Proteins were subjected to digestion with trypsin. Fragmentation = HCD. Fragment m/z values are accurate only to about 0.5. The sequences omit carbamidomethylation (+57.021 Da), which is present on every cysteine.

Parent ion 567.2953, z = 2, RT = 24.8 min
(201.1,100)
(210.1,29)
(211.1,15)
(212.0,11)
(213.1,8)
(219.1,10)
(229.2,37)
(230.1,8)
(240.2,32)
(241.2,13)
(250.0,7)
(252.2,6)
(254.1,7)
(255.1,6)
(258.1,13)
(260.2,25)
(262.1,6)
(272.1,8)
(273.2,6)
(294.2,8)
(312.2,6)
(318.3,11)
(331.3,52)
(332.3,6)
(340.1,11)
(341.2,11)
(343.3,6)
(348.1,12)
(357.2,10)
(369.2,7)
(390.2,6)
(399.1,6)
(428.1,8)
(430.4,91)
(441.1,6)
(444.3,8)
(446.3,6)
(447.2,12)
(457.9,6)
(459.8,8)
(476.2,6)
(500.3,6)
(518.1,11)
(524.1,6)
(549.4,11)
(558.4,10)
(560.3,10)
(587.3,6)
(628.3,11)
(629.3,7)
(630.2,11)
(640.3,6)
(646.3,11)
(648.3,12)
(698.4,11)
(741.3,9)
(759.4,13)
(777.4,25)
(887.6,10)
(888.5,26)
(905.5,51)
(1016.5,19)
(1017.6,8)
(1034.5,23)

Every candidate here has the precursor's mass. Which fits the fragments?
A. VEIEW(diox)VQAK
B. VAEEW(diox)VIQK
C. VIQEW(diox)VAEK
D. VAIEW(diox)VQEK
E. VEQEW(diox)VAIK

E, sequence VEQEW(diox)VAIK. In terms of matched b and y ions, the counts are 5 for A, 2 for B, 6 for C, 3 for D and 10 for E.

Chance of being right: 90%
Peaks accounted for: 201.1 a2, 229.2 b2, 260.2 y2, 331.3 y3, 357.2 b3, 430.4 y4, 444.3 y7-H2O^2, 558.4 p-H2O^2, 648.3 y5, 759.4 y6-H2O, 777.4 y6, 905.5 y7, 1034.5 y8